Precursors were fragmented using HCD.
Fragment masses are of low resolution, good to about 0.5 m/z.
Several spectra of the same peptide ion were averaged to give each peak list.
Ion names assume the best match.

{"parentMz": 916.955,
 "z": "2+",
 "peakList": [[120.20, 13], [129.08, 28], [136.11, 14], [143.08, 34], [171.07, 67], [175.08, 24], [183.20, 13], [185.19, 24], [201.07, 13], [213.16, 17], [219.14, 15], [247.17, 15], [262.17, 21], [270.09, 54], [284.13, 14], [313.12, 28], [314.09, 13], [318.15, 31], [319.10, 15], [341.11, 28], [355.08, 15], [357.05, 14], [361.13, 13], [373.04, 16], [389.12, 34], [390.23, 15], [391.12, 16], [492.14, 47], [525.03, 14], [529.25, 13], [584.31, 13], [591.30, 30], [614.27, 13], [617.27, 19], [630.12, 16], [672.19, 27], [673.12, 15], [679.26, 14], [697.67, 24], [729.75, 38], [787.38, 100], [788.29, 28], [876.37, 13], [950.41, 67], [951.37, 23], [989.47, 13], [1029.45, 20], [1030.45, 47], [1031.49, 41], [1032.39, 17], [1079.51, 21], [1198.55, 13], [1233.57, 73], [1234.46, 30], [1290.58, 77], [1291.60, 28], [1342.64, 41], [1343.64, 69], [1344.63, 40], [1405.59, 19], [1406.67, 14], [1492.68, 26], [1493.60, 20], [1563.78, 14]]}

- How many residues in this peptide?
  The peptide has 18 residues.

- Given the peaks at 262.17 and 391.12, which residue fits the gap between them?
  The spacing comes out at 128.95. That corresponds to glutamate (E), residue mass 129.04.

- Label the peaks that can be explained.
  m/z 175.08: y1 +R
m/z 262.17: y2 +S
m/z 391.12: y3 +E
m/z 492.14: y4 +T
m/z 591.30: y5 +V
m/z 787.38: y7 +PV
m/z 950.41: y8 +Y
m/z 1079.51: y9 +E
m/z 1233.57: y11 +PG
m/z 617.27: y11(2+)
m/z 1290.58: y12 +G
m/z 1405.59: y13 +D
m/z 1492.68: y14 +S
m/z 1563.78: y15 +A
m/z 171.07: b2 +AV
m/z 270.09: b3 +V
m/z 341.11: b4 +A
m/z 679.26: b8-H2O
m/z 143.08: a2
m/z 313.12: a4
m/z 136.11: Y immonium
m/z 788.29: y7 iso1
m/z 951.37: y8 iso1
m/z 1234.46: y11 iso1
m/z 1291.60: y12 iso1
m/z 1406.67: y13 iso1
m/z 1493.60: y14 iso1

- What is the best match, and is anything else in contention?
  1) AVVASDGPGEYPVVTESR, near certain, 99%

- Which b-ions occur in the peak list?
  b2, b3 and b4.

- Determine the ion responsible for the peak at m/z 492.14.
  You are looking at y4 at m/z 492.14, which corresponds to the last 4 residues (TESR), charge 1+.